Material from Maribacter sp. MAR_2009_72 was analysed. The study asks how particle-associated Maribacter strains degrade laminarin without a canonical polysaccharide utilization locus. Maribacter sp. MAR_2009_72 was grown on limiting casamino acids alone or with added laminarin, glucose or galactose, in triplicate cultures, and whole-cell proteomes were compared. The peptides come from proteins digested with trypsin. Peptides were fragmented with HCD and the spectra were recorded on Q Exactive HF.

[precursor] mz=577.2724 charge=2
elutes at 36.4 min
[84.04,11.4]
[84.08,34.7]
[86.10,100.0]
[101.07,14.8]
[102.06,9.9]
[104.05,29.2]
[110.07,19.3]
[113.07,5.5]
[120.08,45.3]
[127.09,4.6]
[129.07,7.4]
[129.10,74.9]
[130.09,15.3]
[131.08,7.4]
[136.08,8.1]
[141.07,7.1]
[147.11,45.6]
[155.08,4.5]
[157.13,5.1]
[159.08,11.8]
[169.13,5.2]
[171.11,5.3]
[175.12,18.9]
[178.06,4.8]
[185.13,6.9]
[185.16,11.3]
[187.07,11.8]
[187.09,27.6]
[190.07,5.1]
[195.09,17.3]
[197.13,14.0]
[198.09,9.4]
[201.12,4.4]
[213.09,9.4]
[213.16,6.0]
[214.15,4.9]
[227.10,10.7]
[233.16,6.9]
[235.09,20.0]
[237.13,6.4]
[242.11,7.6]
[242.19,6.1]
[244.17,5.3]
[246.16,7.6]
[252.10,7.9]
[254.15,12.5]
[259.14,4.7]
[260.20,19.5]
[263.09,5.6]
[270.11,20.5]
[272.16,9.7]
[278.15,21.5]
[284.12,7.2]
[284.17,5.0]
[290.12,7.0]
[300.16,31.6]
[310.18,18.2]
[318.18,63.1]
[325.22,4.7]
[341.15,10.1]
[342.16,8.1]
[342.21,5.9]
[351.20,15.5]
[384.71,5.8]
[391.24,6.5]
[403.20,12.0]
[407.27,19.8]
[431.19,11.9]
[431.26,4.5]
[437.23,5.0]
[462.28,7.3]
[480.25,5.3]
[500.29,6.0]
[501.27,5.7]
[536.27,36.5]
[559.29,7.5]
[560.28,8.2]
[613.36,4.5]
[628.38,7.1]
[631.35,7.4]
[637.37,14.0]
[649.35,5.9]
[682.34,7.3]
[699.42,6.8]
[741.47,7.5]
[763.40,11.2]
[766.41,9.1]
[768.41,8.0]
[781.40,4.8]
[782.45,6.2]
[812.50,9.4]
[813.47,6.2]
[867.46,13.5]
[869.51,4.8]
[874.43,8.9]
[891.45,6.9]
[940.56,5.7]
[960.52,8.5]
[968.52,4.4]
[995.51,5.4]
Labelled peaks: [(147.11, "y1 +K"), (310.18, "y2 +Y"), (536.27, "y4 +PE"), (649.35, "y5 +L"), (763.40, "y6 +N"), (263.09, "b2 +MM"), (129.10, "y1-H2O"), (130.09, "y1-NH3"), (874.43, "y7-NH3"), (437.23, "y7-H2O++"), (235.09, "a2"), (84.04, "immonium E-H2O"), (84.08, "immonium K-NH3"), (86.10, "immonium L/I"), (101.07, "immonium Q"), (102.06, "immonium E"), (104.05, "immonium M"), (136.08, "immonium Y")]
Peptide: MMQNLPEYK (0.85) / MMQNIPEYK (0.15)
The I/L forms fit the peaks equally well.
Modified residues: none; Chemical formula: C50H80N12O15S2; Calculated mass: 1152.5308 Da; Mass error: -0.4 ppm; Explained intensity: 35%; Bonds covered: 6 of 8; Neutral mass: 1152.530 Da; Residues whose order the peaks leave open: P6-E7
Likely interfering peptide: GTGATETFTIR, charge 2, m/z 577.30; its peaks: b2 159.08, y1 175.12, y5 637.37, y6 766.41, y7 867.46, y9 995.51